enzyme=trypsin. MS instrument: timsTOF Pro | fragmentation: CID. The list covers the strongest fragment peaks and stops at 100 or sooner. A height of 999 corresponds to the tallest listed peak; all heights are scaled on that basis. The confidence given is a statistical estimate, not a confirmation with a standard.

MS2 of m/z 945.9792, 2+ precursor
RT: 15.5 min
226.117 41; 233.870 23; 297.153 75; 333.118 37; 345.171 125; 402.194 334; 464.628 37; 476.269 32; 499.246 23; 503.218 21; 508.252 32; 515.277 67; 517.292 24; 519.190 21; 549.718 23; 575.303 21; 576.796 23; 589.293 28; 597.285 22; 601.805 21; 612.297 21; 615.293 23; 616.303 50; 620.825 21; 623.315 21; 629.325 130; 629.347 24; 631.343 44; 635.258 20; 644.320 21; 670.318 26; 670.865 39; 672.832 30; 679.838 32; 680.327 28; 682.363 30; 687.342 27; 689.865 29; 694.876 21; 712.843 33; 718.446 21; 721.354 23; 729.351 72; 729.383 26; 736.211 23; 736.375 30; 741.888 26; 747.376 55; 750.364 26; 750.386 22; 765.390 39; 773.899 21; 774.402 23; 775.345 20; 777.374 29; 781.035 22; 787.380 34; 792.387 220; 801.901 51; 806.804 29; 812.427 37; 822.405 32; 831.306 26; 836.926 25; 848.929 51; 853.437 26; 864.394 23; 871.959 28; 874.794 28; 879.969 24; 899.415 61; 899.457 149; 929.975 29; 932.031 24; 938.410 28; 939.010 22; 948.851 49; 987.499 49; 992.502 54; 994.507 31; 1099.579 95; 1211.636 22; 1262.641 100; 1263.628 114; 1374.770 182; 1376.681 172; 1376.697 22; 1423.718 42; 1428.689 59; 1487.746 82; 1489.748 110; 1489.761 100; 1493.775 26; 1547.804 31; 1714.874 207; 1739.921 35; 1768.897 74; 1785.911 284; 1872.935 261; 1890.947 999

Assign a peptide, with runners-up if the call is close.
{"ANM[Oxidation]PDKIISLYNIGPAAS": "secure"}

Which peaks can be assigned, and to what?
{"prec": 1890.947, "y5": 402.194, "b17": 1785.911, "y8": 792.387, "b16": 1714.874, "b12": 1376.681, "b8": 899.457, "y7": 629.325, "y4": 345.171, "b11": 1262.641, "b13": 1489.761, "b10": 1099.579, "int GPAA": 297.153, "b17-NH3": 1768.897, "y6": 515.277, "y10": 992.502, "b16-H2O^2": 848.929, "int GPA": 226.117, "b14-NH3^2": 765.390, "b3": 333.118, "b12-H2O^2": 679.838, "b13-H2O^2": 736.375, "b12-NH3^2": 680.327, "y16^2": 853.437, "b14^2 iso1": 774.402, "y7-NH3": 612.297, "b11-NH3^2": 623.315, "b14^2": 773.899, "y8-NH3": 775.345}

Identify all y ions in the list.
y4, y5, y6, y7, y8, y10 and y16.

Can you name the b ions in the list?
b3, b8, b10, b11, b12, b13, b14, b16 and b17.